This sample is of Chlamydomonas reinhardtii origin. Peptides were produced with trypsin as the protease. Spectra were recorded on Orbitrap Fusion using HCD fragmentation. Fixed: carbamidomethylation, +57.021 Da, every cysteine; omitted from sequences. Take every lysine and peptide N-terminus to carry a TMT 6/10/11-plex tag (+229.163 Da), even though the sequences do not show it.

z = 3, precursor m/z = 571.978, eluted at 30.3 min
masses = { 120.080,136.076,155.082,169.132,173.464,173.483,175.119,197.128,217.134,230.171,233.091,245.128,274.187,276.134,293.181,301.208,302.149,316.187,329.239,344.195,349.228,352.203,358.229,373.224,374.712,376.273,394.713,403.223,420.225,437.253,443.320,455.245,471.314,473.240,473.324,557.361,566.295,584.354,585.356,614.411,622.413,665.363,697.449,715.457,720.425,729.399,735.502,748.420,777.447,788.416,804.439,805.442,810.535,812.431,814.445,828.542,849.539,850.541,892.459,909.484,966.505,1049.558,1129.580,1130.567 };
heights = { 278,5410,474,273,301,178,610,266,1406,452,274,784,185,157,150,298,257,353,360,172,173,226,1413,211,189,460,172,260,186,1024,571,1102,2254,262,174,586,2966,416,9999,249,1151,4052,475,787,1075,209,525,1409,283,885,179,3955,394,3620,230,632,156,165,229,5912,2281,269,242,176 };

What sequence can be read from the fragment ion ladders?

The 3+ precursor at m/z 571.978 corresponds to a neutral mass of 1712.912 Da.

y series read C-terminus first; origin at water plus a proton (19.018):
y1 175.119: +156.101 = R
y2 274.187: +99.068 = V
y3 437.253: +163.066 = Y
y4 566.295: +129.042 = E
y5 665.363: +99.068 = V
y6 812.431: +147.068 = F
y7 909.484: +97.053 = P
y8 966.505: +57.021 = G
Gap from the last y ion to MH+: 747.41 = a stretch that the mass alone does not identify

Take a proton (1.007) as the start and read the b series from the N-terminus:
b1 301.208: +300.201 = A with the terminal +229.16
b2 358.229: +57.021 = G
b3 471.314: +113.085 = L/I
b4 585.356: +114.042 = N
b5 748.420: +163.064 = Y
b6 805.442: +57.022 = G
b8 1049.558: +244.116 = maybe F + P, or L/I + M; order not shown

The peptide in the match is AGLNYGPFVEYVR, at 1712.909 Da by calculation. The ladders do not distinguish L from I.

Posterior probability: 0.99
Peaks accounted for: {"F immonium": 120.08, "Y immonium": 136.08, "int. GP": 155.08, "y1": 175.12, "int. PF-CO": 217.13, "cleaved tag": 230.17, "int. PF": 245.13, "y2": 274.19, "b1": 301.21, "int. GPF": 302.15, "int. PFV": 344.20, "b2": 358.23, "y3-NH3": 420.23, "y3": 437.25, "a3": 443.32, "y7^2": 455.25, "b3": 471.31, "int. PFVE": 473.24, "a4": 557.36, "y4": 566.30, "b4": 585.36, "y5": 665.36, "a5": 720.43, "b5": 748.42, "a6": 777.45, "b6-NH3": 788.42, "b6": 805.44, "y6": 812.43, "y7-NH3": 892.46, "y7": 909.48, "y8": 966.51, "b8": 1049.56}